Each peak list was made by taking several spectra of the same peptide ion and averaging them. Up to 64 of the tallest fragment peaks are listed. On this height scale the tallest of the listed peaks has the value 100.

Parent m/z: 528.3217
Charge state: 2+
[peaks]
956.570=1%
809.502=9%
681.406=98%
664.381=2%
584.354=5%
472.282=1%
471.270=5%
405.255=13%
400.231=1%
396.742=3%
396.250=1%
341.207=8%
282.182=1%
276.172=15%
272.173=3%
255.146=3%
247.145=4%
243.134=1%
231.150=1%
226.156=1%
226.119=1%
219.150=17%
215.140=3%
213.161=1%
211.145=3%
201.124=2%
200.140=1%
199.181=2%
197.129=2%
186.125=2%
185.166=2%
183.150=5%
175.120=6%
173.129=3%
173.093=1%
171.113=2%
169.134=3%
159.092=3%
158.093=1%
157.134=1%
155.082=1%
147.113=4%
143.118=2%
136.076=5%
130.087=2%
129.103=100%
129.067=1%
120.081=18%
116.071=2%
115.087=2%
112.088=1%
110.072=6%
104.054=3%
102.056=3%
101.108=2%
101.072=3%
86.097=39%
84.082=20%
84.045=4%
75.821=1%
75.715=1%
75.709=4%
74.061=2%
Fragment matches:
84.045 → imm. Q-NH3
84.082 → imm. K-NH3
86.097 → imm. L/I
101.072 → imm. Q
101.108 → imm. K
112.088 → imm. R-NH3
120.081 → imm. F
158.093 → y1-NH3+
175.120 → y1+
183.150 → int. PI-CO
211.145 → int. PI
219.150 → a2+
226.119 → int. QP
226.156 → int. KP
247.145 → b2+
255.146 → y2-NH3+
272.173 → y2+
276.172 → int. FK
282.182 → int. PIA
341.207 → y6++
396.742 → y7-NH3++
400.231 → y3+
405.255 → y7++
471.270 → y4+
584.354 → y5+
664.381 → y6-NH3+
681.406 → y6+
809.502 → y7+
956.570 → y8+
Peptide candidates: {"VFKPIAQPR": "99%"}
PTMs: none
Calculated mass: 1054.6287 Da
Matched intensity: 63%
Bonds covered: 8 of 8
Protein: Phosphate acetyltransferase (pta, P0A9M8)

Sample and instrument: The origin of the sample is Escherichia coli. Fragmentation: HCD.